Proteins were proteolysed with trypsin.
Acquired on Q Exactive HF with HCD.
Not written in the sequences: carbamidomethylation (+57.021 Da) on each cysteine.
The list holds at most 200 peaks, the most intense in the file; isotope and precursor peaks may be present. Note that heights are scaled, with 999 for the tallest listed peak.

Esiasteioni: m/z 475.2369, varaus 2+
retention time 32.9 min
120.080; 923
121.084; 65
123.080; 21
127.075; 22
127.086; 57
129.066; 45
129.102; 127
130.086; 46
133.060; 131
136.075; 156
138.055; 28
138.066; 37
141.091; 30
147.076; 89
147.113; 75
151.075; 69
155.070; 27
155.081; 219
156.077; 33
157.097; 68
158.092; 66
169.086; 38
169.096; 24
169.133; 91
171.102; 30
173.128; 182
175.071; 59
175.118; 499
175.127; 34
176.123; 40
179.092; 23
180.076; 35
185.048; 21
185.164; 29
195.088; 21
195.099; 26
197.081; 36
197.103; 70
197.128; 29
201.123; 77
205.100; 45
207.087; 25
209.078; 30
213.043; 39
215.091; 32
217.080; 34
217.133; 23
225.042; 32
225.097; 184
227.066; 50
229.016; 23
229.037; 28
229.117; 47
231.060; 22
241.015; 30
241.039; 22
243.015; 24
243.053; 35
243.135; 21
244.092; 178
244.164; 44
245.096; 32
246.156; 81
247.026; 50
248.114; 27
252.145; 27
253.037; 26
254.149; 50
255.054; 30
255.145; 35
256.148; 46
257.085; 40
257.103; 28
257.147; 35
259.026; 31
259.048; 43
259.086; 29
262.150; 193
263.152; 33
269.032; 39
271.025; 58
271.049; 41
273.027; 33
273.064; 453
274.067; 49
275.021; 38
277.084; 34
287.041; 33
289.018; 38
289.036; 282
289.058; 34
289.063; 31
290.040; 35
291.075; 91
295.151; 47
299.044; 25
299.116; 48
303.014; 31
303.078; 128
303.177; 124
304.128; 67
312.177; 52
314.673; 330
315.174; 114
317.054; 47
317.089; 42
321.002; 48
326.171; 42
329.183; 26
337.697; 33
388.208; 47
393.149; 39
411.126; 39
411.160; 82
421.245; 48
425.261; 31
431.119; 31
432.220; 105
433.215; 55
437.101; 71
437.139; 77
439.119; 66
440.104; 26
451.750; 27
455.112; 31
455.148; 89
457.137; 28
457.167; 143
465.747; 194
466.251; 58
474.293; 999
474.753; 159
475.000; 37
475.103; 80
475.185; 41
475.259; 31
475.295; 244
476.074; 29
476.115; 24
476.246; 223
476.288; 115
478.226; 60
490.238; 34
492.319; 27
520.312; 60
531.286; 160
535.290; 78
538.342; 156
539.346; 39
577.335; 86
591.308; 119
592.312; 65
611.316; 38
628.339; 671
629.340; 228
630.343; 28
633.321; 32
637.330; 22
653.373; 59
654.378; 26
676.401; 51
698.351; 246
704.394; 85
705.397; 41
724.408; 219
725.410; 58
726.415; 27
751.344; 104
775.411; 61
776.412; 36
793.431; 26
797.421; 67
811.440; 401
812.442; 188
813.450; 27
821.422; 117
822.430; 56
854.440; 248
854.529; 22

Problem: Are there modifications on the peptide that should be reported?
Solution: Negative.

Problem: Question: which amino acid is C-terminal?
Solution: Arginine, written R.

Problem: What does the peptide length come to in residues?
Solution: The peptide has 8 residues.

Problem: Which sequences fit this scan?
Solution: SSFPVEQR, near certain

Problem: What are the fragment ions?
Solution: 120.080 F immonium | 121.084 F immonium 13C | 147.076 a(2) | 158.092 y(1)-NH3 | 175.071 b(2) | 175.118 y(1) | 176.123 y(1) 13C | 303.177 y(2) | 304.128 b(3)-H2O | 314.673 y(5)^2 | 315.174 y(5)^2 13C | 326.171 PVE internal | 388.208 y(6)^2 | 432.220 y(3) | 531.286 y(4) | 611.316 y(5)-NH3 | 628.339 y(5) | 629.340 y(5) 13C | 630.343 y(5) 13C2 | 775.411 y(6) | 776.412 y(6) 13C

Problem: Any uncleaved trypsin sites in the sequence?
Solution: No, none.

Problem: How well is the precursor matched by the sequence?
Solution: The error is -7.6 ppm, given a calculated m/z of 475.2405.

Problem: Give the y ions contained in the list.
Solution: y1, y2, y3, y4, y5 and y6.